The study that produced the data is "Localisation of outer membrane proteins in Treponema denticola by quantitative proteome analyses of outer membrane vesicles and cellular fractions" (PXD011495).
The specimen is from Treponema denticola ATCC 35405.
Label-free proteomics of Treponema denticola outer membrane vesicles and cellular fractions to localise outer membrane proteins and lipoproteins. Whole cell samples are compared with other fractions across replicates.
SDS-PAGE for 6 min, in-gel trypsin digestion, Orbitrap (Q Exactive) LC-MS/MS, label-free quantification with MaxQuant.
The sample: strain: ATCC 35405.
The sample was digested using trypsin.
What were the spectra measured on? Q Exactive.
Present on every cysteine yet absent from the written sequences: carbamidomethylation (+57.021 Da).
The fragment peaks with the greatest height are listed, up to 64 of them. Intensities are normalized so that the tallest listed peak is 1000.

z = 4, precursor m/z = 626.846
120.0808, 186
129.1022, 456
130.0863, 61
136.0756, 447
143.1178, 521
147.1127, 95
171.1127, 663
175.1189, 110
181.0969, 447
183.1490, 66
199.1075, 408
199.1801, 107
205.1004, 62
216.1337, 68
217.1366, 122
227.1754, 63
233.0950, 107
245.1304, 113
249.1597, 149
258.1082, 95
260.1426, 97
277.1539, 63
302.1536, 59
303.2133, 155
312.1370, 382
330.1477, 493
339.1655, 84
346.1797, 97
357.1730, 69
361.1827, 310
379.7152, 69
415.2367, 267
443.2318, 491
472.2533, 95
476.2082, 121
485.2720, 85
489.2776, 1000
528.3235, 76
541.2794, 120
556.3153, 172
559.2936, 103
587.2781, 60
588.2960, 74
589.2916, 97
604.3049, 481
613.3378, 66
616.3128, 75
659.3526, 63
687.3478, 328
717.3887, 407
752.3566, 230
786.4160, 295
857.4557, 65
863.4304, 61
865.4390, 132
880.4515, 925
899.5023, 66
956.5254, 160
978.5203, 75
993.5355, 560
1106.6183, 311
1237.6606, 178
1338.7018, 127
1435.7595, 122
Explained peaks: 147.11 is y1 +K, 303.21 is y2 +R, 489.28 is y4 +GE, 604.30 is y5 +D, 717.39 is y6 +I, 880.45 is y7 +Y, 993.54 is y8 +I, 1106.62 is y9 +L, 1237.66 is y10 +M, 1338.70 is y11 +T, 1435.76 is y12 +P, 171.11 is b2 +VA, 302.15 is b3 +M, 559.29 is b5 +KE, 687.35 is b6 +Q, 786.42 is b7 +V, 899.50 is b8 +L, 956.53 is b9 +G, 129.10 is y1-H2O, 130.09 is y1-NH3, 472.25 is y4-NH3, 587.28 is y5-NH3, 863.43 is y7-NH3, 541.28 is b5-H2O, 143.12 is a2, 659.35 is a6, 181.10 is int PT-H2O, 199.11 is int PT, 199.18 is int LI-CO, 205.10 is int TM-CO, 217.14 is int ML-CO, 227.18 is int LI, 233.10 is int TM, 245.13 is int ML, 249.16 is int IY-CO, 258.11 is int EQ, 260.14 is int MK, 277.15 is int IY, 312.14 is int PTM-H2O, 330.15 is int PTM, 346.18 is int TML, 443.23 is int LPTM, 485.27 is int KEQV, 556.32 is int PTMLI, 136.08 is Y immonium
Potential peptides:
1) VAMKEQVLGLPTMLIYIDGERK (very high, 99%)
PTMs: none
Molecular formula: C112H190N28O32S2
Cleavages seen: 18 of 21
Protein's organism: Treponema denticola
Stretches of unproven order: V1-A2, K4-E5, G19-E20